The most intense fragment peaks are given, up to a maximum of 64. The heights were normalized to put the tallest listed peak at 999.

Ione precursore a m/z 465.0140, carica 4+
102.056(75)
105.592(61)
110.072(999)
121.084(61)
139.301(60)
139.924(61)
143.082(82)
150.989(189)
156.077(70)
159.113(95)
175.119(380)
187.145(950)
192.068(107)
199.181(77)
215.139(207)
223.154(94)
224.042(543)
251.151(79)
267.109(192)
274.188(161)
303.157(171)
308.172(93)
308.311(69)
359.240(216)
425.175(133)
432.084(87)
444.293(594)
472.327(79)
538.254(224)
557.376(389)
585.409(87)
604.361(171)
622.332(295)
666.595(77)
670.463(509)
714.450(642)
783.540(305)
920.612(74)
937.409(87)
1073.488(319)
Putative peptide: IPELVKNGEYRNGVLR (low)
Observed mass: 1856.027 Da
Interpreted peaks:
175.119,y1
444.293,y4
714.450,y6
102.056,immonium E

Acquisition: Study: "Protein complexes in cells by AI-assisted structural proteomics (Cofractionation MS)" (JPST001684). The biological source of the sample is Bacillus subtilis subsp. subtilis str. 168. Enzyme: trypsin. Acquisition instrument: Q Exactive.